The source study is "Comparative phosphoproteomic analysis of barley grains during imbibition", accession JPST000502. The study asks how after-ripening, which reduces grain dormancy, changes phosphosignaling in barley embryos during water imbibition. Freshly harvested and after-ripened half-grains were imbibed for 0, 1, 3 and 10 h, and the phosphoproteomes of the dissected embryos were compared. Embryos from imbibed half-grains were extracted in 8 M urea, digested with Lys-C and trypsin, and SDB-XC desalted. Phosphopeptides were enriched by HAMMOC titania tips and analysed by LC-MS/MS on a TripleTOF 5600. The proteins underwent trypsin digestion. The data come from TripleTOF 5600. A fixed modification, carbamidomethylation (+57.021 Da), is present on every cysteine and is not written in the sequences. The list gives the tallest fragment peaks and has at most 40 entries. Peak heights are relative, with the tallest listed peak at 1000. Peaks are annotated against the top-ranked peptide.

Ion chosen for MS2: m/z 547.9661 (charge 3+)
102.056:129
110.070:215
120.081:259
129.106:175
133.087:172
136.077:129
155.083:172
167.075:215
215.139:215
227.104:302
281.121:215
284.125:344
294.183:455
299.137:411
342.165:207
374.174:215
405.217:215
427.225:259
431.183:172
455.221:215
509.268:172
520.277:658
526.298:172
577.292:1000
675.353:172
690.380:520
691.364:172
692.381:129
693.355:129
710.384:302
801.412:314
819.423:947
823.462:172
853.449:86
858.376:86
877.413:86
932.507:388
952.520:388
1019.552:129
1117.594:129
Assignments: 102.056 is imm(E); 120.081 is imm(F); 155.083 is internal-GP; 227.104 is internal-PE; 284.125 is internal-GPE; 294.183 is y2; 299.137 is internal-PSN; 405.217 is y3-H2O; 509.268 is b5-NH3; 520.277 is y4; 526.298 is b5; 577.292 is y5; 690.380 is y6; 692.381 is b7-H2O; 693.355 is b7-NH3; 710.384 is b7; 801.412 is y7-H2O; 819.423 is y7; 823.462 is b8; 932.507 is y8; 952.520 is b9; 1019.552 is y9
Likeliest peptide: VKPSNPSIELGPEFK [99%]
PTMs: none
Chemical formula: C75H120N18O23
Calculated monoisotopic mass: 1640.8774 Da
Explained intensity: 71%
Bonds covered: 8 of 14
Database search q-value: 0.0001
Observed mass: 1640.876 Da